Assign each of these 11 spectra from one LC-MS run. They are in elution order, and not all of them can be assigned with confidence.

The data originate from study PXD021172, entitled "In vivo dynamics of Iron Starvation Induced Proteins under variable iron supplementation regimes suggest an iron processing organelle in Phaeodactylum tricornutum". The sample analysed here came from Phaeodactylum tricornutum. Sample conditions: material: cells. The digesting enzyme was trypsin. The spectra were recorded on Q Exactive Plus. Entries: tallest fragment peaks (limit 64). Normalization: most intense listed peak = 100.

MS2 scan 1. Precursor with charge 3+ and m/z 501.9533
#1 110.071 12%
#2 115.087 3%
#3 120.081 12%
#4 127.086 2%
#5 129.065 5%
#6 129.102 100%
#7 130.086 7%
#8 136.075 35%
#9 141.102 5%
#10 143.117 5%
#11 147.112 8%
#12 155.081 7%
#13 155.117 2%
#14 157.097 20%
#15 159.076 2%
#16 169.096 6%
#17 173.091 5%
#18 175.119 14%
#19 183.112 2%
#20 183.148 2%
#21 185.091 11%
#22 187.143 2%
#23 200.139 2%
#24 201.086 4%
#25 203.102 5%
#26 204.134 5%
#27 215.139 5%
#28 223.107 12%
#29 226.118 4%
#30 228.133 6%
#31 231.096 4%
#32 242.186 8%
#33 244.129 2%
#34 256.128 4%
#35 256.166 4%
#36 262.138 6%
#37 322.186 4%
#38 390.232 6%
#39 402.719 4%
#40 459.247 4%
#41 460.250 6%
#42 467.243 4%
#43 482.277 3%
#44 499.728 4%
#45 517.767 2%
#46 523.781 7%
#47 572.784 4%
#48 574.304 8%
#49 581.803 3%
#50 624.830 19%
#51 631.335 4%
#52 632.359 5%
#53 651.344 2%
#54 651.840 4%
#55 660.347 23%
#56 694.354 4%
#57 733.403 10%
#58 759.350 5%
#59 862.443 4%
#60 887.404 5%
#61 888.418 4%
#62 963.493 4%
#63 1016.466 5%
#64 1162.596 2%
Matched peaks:
mz,ion
129.102,y1-H2O
130.086,y1-NH3
147.112,y1
242.186,b2
244.129,y2-H2O
262.138,y2
390.232,y3
517.767,y9 2+
572.784,y11-H2O 2+
581.803,y11 2+
631.335,y12 2+
632.359,y5
733.403,y6
862.443,y7
963.493,y8
1162.596,y11
Call: IKVGAATETELKDK isolated at M+1
Est. probability: 90%
Next best: none close

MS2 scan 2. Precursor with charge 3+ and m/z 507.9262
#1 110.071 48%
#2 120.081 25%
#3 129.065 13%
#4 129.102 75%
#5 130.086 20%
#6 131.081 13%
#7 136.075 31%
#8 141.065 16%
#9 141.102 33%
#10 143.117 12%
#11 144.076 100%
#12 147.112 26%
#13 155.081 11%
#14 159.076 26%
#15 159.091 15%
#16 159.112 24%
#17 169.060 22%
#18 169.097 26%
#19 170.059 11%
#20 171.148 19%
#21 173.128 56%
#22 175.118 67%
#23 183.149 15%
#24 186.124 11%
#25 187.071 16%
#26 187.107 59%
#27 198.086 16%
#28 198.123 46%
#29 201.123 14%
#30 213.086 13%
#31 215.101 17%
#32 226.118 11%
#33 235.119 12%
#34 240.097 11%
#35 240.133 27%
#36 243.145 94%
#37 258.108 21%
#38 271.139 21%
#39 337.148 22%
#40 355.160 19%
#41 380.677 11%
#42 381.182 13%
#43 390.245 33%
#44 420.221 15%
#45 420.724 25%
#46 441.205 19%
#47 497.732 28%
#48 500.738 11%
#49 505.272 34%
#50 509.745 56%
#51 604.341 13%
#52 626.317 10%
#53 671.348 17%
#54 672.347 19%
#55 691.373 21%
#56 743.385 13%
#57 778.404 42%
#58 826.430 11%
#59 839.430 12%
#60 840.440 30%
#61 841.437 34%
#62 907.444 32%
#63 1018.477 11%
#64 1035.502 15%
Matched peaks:
mz,ion
159.076,a2
169.060,b2-H2O
175.118,y1
187.071,b2
355.160,b4-H2O
390.245,y3
505.272,y4
509.745,y9-NH3 2+
604.341,y5
691.373,y6
778.404,y7
907.444,y8
1018.477,y9-NH3
1035.502,y9
Call: EGVSIQESSVDSKR isolated at M+1
Est. probability: 99%
Next best: none close

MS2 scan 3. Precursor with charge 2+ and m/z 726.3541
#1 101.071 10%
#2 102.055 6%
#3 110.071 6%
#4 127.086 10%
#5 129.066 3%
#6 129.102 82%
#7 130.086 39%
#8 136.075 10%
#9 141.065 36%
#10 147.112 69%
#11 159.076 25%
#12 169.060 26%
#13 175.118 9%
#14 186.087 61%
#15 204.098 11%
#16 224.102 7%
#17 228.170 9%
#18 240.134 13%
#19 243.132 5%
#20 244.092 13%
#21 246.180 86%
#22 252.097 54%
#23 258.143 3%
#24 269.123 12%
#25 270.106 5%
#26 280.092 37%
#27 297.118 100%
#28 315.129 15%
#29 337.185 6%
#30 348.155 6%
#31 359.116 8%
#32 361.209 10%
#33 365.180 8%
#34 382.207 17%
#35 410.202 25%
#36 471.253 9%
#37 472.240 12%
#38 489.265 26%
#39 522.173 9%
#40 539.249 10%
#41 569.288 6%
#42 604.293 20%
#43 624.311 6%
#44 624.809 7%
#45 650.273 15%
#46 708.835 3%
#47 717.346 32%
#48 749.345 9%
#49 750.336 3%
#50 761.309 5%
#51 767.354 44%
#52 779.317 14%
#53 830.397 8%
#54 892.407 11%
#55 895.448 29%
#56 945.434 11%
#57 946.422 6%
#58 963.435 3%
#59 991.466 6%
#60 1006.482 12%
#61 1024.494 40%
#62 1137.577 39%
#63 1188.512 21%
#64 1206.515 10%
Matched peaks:
mz,ion
101.071,imm(Q)
102.055,imm(E)
129.102,y1-H2O
130.086,y1-NH3
136.075,imm(Y)
147.112,y1
159.076,a1
228.170,y2-H2O
240.134,int EK-H2O
243.132,int IE
244.092,int DQ
246.180,y2
258.143,int EK
297.118,b2-H2O
315.129,b2
359.116,int DQD
361.209,y3
410.202,b3-H2O
471.253,y4-H2O
472.240,y4-NH3
489.265,y4
539.249,b4-H2O
569.288,y9 2+
604.293,y5
624.311,y10-H2O 2+
624.809,y10-NH3 2+
717.346,parent-H2O 2+
749.345,y6-H2O
750.336,y6-NH3
767.354,y6
830.397,b6-H2O
895.448,y7
945.434,b7-H2O
946.422,b7-NH3
963.435,b7
1006.482,y8-H2O
1024.494,y8
1137.577,y9
1188.512,b9-H2O
1206.515,b9
Call: E(cam)QIEKYDQDVK
Est. probability: 60%
Next best: (cam)-EQIEKYDQDVK (prob. 15%)
Localization is not certain.

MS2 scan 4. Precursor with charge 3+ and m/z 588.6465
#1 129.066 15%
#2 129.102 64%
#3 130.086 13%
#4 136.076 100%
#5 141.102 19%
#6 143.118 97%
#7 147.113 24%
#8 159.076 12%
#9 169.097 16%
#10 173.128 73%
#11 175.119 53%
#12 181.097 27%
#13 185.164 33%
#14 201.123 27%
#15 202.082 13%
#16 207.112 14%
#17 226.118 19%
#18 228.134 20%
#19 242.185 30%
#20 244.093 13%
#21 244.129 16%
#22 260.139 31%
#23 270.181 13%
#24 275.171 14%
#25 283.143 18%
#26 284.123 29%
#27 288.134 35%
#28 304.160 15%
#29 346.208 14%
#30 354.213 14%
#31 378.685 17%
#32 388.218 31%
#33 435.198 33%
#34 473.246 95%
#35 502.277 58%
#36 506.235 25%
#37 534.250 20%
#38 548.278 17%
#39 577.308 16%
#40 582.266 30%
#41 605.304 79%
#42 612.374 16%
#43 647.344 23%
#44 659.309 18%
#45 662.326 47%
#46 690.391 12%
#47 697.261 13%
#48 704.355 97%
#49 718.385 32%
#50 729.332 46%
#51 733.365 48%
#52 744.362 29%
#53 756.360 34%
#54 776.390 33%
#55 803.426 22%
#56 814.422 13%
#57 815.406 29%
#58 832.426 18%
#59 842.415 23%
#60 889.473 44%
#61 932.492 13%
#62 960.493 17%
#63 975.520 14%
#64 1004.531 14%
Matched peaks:
mz,ion
143.118,a1
175.119,y1
242.185,a2
270.181,b2
378.685,y7 2+
473.246,y4
612.374,b5
659.309,y6
756.360,y7
Call: (cam)-LVDKVIPADPADPNSR
Est. probability: 25%
Next best: LVD(cam)KVIPADPADPNSR (prob. 10%)
Localization is not certain.

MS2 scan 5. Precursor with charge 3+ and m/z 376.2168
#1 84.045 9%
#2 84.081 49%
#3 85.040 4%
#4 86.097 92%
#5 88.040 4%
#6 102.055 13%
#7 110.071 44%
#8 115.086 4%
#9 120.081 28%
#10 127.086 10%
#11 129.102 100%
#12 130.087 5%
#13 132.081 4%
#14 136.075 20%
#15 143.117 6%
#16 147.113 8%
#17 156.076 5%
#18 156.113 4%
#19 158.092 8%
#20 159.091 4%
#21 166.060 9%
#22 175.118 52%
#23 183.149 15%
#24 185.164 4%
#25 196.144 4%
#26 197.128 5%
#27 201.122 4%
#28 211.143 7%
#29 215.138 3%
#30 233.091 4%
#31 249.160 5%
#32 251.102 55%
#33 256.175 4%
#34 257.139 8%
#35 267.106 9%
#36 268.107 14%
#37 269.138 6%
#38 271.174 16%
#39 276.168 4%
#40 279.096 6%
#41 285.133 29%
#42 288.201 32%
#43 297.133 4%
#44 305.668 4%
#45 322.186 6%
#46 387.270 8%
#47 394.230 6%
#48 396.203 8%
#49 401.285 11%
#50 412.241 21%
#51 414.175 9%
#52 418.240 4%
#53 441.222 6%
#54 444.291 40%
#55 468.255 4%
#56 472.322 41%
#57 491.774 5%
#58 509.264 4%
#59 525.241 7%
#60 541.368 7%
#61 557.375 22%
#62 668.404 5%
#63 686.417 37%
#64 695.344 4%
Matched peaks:
mz,ion
84.045,imm(E-H2O)
86.097,imm(L/I)
102.055,imm(E)
110.071,imm(H)
120.081,imm(F)
129.102,a1
158.092,y1-NH3
175.118,y1
257.139,int FH-CO
267.106,int HE
271.174,y2-NH3
276.168,a2
285.133,int FH
288.201,y2
387.270,y3
412.241,y7 2+
414.175,int FHE
441.222,b3
444.291,y4
557.375,y5
668.404,y6-H2O
686.417,y6
Call: (cam)-VFHELGVLR
Est. probability: 70%
Next best: none close

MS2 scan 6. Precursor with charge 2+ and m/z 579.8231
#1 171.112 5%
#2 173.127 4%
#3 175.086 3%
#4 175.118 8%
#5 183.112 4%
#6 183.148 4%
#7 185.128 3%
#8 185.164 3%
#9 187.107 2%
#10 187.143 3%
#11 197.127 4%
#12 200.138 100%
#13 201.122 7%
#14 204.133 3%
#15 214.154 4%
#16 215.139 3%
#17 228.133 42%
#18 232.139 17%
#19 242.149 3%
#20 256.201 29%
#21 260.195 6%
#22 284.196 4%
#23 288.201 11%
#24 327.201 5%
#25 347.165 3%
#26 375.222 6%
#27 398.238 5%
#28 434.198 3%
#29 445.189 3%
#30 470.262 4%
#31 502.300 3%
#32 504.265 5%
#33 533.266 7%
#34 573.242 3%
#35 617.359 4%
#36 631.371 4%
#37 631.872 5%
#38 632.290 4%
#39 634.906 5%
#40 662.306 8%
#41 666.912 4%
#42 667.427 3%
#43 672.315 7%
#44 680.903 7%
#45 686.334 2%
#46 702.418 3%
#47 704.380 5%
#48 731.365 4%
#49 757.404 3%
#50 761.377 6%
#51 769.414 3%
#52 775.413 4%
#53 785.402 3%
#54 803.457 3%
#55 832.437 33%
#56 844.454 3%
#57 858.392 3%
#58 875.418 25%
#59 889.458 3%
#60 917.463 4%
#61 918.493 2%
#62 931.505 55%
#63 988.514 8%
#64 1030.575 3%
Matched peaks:
mz,ion
173.127,int SL-CO
183.112,int SL-H2O
200.138,a2
201.122,int SL
228.133,b2
260.195,y2
327.201,b3
375.222,y3
445.189,int SLED
504.265,y4
704.380,y6
757.404,y7-H2O
775.413,y7
832.437,y8
931.505,y9
1030.575,y10
Call: (cam)-AVVGASLEDIK
Est. probability: 85%
Next best: none close

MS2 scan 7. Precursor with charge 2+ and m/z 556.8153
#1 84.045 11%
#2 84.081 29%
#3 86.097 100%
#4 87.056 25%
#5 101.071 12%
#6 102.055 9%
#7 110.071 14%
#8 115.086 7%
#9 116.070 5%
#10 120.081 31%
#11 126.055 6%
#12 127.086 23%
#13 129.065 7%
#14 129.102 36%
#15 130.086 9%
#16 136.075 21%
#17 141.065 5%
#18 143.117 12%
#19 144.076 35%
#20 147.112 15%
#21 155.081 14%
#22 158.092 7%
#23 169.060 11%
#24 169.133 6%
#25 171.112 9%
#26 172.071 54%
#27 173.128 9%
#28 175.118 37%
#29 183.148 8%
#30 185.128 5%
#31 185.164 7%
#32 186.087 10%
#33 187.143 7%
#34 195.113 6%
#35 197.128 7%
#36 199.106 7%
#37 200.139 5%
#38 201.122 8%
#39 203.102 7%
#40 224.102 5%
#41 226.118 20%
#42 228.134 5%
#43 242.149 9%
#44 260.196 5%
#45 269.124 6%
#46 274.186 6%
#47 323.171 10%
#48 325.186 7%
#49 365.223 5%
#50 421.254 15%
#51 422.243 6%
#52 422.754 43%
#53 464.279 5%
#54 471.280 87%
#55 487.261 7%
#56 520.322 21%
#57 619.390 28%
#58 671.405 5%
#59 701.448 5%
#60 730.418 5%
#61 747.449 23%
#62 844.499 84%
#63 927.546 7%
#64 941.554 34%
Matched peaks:
mz,ion
84.045,imm(Q-NH3)
87.056,a1
101.071,imm(Q)
120.081,imm(F)
127.086,int GP-CO
144.076,a2
155.081,int GP
158.092,y1-NH3
172.071,b2
175.118,y1
195.113,int PP
200.139,int QV-CO
226.118,int PQ
228.134,int QV
269.124,b3
274.186,y2
323.171,int PPQ
325.186,int PQV
421.254,y3
422.754,y7 2+
471.280,y8 2+
520.322,y4
619.390,y5
730.418,y6-NH3
747.449,y6
844.499,y7
941.554,y8
Call: (cam)-GGPPQVVFVR
Est. probability: 70%
Next best: none close

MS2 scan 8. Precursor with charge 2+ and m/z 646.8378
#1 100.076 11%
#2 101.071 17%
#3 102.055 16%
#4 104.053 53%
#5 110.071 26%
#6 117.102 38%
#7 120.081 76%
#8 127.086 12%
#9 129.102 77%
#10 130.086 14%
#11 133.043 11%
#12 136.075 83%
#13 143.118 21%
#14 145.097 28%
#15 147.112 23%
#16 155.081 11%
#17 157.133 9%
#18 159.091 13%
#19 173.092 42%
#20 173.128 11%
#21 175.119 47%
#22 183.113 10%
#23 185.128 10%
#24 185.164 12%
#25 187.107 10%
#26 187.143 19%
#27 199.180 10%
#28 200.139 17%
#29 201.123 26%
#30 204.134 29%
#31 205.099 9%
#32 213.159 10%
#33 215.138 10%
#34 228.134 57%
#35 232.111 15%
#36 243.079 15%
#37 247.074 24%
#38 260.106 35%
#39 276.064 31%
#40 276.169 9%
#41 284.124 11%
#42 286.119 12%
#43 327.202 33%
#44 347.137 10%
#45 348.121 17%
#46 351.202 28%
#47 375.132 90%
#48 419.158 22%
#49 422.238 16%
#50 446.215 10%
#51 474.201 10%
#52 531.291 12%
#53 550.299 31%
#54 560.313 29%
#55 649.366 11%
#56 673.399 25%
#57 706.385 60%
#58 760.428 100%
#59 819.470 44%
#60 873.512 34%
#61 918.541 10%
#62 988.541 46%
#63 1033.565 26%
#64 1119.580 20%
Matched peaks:
mz,ion
104.053,imm(M)
145.097,a2
155.081,b2-H2O
173.092,b2
175.119,y1
286.119,b3-H2O
348.121,int TMD
419.158,b4
560.313,y5
673.399,y6
760.428,y7
873.512,y8
988.541,y9
1119.580,y10
Call: ATMDISINSLAR isolated at M+1
Est. probability: 99%
Next best: none close

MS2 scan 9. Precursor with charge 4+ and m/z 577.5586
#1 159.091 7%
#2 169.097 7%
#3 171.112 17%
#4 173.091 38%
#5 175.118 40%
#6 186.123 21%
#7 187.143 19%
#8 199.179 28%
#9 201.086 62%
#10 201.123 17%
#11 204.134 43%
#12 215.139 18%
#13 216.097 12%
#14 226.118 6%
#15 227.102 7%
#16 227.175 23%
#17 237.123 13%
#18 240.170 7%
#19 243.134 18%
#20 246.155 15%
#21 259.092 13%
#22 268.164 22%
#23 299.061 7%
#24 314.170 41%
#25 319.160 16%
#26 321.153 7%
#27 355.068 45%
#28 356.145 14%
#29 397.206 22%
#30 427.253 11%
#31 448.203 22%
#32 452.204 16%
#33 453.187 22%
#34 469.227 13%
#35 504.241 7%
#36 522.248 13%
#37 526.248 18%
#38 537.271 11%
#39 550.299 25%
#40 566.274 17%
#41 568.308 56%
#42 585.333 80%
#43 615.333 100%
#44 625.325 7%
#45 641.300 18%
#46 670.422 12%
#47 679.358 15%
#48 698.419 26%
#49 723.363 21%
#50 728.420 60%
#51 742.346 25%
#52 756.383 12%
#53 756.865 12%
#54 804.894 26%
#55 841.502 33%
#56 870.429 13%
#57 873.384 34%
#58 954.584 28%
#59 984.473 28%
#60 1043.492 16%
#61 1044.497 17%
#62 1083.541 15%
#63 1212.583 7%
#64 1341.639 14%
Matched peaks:
mz,ion
186.123,y2-H2O
204.134,y2
268.164,int IPG
319.160,y3
397.206,int PGIE
448.203,y4
526.248,int PGIEE
568.308,b6-NH3
585.333,b6
670.422,a7
698.419,b7
723.363,y6
804.894,y14 2+
870.429,y7
984.473,y8
1083.541,y9
1212.583,y10
Call: KLGATNIPGIEEVNFFKEDGK isolated at M+1
Est. probability: 99%
Next best: none close

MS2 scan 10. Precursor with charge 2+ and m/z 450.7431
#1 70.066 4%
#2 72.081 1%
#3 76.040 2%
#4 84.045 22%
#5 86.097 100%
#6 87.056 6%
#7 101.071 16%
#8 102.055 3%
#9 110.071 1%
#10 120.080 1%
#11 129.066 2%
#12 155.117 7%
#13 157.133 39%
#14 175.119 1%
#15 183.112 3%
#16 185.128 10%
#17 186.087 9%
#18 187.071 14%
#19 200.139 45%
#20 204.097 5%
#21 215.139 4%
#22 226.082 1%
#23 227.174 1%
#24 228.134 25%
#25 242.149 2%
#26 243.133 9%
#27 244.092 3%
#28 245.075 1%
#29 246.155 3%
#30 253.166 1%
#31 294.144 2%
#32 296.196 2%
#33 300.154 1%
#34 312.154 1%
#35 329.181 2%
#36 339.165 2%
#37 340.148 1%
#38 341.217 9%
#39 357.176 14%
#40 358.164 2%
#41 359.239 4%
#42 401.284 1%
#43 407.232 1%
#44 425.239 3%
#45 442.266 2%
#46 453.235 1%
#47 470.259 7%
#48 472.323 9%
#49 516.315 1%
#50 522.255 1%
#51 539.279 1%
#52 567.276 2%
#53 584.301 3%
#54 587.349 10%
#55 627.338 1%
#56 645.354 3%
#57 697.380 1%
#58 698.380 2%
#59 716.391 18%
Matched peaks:
mz,ion
76.040,y1
84.045,imm(E-H2O)
86.097,imm(L/I)
87.056,a1
101.071,imm(Q)
102.055,imm(E)
186.087,y2-H2O
187.071,y2-NH3
200.139,a2
204.097,y2
215.139,int LE-CO
226.082,int EN-H2O
227.174,int IL
228.134,b2
242.149,int LQ
243.133,int LE
244.092,int EN
300.154,y3-NH3
339.165,int LEN-H2O
341.217,b3
357.176,int LEN
442.266,a4
470.259,b4
567.276,b5-NH3
584.301,b5
697.380,b6
Call: (cam)-GILENLQG
Est. probability: 70%
Next best: none close

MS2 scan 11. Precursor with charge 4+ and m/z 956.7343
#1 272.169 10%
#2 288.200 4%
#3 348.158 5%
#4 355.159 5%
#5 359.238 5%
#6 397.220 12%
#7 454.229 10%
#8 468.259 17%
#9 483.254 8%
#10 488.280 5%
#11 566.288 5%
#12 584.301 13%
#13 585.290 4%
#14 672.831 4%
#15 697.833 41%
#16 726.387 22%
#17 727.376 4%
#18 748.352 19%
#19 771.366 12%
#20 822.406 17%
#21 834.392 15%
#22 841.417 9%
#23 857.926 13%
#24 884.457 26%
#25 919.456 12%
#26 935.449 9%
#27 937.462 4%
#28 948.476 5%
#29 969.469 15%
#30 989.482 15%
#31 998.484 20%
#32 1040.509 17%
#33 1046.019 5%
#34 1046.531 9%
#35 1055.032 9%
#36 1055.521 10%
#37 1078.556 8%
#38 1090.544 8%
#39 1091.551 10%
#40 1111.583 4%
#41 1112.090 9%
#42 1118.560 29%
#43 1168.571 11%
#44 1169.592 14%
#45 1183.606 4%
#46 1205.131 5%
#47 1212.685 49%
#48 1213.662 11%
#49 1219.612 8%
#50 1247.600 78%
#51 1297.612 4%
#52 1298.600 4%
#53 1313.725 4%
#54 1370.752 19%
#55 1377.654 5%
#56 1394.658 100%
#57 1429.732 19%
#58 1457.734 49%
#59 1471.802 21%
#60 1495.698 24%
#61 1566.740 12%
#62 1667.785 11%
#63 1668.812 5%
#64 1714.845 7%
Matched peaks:
mz,ion
288.200,y2
355.159,int PEQ
359.238,y3
397.220,int PIW
468.259,int PIWA
488.280,y4
672.831,b11 2+
697.833,y12 2+
726.387,y6
727.376,y21 3+
748.352,y13 2+
771.366,b6
822.406,b13 2+
834.392,y15 2+
841.417,y7
857.926,b14 2+
884.457,b7
919.456,y17 2+
969.469,y8
989.482,y19-H2O 2+
998.484,y19 2+
1040.509,y9
1046.019,y20-H2O 2+
1046.531,y20-NH3 2+
1055.032,y20 2+
1078.556,b19 2+
1090.544,y21 2+
1118.560,b9
1168.571,y10
1247.600,b10
1297.612,y11
1377.654,y12-NH3
1394.658,y12
1429.732,a12
1457.734,b12
1495.698,y13
1566.740,y14
1667.785,y15
1714.845,b14
Call: DWDRVVIAYEPIWAIGTGLTATPEQAQDTHEAIR isolated at M+1
Est. probability: 99%
Next best: none close